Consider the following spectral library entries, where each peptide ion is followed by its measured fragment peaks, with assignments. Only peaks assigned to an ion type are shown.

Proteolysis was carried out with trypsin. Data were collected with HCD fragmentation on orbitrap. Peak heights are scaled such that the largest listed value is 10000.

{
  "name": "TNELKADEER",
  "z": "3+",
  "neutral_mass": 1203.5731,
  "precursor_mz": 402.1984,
  "ms2": [[102.055,1273,"immonium E"],[112.087,437,"immonium R-NH3"],[158.093,586,"y1-NH3"],[175.120,3308,"y1"],[198.088,447,"b2-H2O"],[199.072,994,"b2-NH3"],[216.099,2529,"b2"],[226.083,503,"internal NE-H2O"],[242.188,513,"internal LK"],[244.094,2061,"internal NE"],[304.163,2837,"y2"],[365.674,930,"y6-NH3^2+"],[374.187,2335,"y6^2+"],[415.195,495,"y3-H2O"],[430.728,715,"y7^2+"],[433.206,2812,"y3"],[486.246,1281,"y8-H2O^2+"],[543.758,886,"y9-NH3^2+"],[548.232,3281,"y4"],[552.270,444,"y9^2+"],[619.270,10000,"y5"],[747.366,4519,"y6"],[860.451,1349,"y7"]]
}
Estimated probability: 99%

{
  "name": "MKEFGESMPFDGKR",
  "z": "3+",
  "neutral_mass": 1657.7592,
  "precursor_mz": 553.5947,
  "ms2": [[102.055,1234,"immonium E"],[104.053,5820,"immonium M"],[120.081,2242,"immonium F"],[175.120,3057,"y1"],[186.125,2510,"internal GK"],[187.073,1017,"internal GE"],[360.235,3757,"y3"],[389.187,729,"b3"],[475.265,2444,"y4"],[622.334,3491,"y5"],[719.387,10000,"y6"],[809.354,1248,"b7"],[850.427,750,"y7"]]
}
Estimated probability: 98%